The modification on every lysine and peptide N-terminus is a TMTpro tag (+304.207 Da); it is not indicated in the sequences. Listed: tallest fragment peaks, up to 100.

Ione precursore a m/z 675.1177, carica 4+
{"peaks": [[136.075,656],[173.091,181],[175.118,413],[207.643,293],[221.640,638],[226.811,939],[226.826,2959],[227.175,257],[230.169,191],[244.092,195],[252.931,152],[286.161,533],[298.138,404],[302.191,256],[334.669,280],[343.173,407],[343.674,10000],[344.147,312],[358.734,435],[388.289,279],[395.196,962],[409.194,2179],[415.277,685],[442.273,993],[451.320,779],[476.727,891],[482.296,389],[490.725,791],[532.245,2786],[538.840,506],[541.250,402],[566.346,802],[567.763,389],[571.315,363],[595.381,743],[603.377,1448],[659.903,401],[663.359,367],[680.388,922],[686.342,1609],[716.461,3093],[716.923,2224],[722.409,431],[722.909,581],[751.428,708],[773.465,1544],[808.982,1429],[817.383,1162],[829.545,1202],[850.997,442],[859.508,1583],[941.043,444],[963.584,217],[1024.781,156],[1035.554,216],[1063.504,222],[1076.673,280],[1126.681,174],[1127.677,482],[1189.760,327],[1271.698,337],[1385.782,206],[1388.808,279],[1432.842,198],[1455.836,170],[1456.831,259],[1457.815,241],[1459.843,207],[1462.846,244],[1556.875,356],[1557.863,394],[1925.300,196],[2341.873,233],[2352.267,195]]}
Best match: HEDMYTAINELINKLER
ID confidence: confident, 99%
Elemental formula: C106[13C]14H195N27[15N]4O36S | Calculated monoisotopic mass: 2696.4453 Da | Precursor mass error: -1.3 ppm | Cleavages seen: 13 of 16 | Observed mass: 2696.442 Da | Stretches of unproven order: N13-E16
Fragment matches:
- b3^2+, 343.674
- b6-18^2+, 532.245
- y9^2+, 716.923
- b4^2+, 409.194
- b3, 686.342
- y12^2+, 859.508
- y10^2+, 773.465
- y11^2+, 808.982
- b4, 817.383
- b1, 442.273
- b5^2+, 490.725
- y7^2+, 595.381
- imm(Y), 136.075
- b1^2+, 221.640
- b2^2+, 286.161
- y6^2+, 538.840
- y13^2+, 941.043
- y12-17^2+, 850.997
- y1, 175.118
- b6^2+, 541.250
- y8^2+, 659.903
- y5^2+, 482.296
- b7-18^2+, 567.763
- b2, 571.315
- y7, 1189.760
- b3-18^2+, 334.669
- y6, 1076.673
- int(LI), 227.175
- y5, 963.584
- y9, 1432.842
- int(NE), 244.092
- int(TA), 173.091

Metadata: Peptides were generated by digestion with trypsin. Source instrument: Orbitrap Fusion Lumos.